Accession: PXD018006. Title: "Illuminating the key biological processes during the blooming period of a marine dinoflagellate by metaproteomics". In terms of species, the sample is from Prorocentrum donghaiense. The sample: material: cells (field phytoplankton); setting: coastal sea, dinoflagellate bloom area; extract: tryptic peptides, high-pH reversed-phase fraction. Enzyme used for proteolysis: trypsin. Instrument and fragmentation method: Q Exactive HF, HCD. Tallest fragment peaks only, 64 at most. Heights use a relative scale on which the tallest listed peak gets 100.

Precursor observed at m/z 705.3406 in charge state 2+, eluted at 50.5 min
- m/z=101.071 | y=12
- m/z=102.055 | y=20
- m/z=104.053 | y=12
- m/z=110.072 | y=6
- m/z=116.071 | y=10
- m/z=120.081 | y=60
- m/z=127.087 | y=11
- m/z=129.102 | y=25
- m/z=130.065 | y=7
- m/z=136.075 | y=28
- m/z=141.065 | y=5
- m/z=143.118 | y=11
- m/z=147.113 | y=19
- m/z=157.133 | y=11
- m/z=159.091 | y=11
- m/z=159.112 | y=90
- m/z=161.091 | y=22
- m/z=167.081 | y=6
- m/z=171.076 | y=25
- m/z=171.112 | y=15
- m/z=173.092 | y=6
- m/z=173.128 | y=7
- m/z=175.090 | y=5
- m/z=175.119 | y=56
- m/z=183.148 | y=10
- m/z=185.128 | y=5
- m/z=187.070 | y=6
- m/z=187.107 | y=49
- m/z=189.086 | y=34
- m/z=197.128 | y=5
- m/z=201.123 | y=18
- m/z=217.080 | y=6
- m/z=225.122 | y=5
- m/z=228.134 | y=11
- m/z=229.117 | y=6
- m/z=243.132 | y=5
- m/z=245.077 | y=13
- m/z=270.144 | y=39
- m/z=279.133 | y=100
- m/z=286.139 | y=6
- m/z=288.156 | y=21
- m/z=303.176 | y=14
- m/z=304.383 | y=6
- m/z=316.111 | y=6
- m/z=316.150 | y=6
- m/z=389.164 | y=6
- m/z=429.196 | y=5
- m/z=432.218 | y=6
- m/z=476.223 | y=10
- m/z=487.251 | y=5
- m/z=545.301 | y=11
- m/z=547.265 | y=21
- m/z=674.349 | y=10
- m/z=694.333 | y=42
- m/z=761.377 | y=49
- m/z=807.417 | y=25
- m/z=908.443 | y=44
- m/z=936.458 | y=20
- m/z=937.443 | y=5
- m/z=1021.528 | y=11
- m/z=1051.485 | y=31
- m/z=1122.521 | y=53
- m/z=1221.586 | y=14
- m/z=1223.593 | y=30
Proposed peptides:
* TSVADEIFAWDR | 99%
PTMs: none
Matched intensity: 42%
Order not fixed by the main ion series: T1-S2, W10-D11
Matched peaks: [(175.119, "y1"), (476.223, "y3"), (547.265, "y4"), (694.333, "y5"), (807.417, "y6"), (936.458, "y7"), (1051.485, "y8"), (1122.521, "y9"), (1221.586, "y10"), (189.086, "b2"), (288.156, "b3"), (171.076, "b2-H2O"), (270.144, "b3-H2O"), (161.091, "a2"), (286.139, "internal-VAD"), (316.111, "internal-ADE"), (429.196, "internal-ADEI"), (102.055, "imm(E)"), (120.081, "imm(F)"), (159.091, "imm(W)")]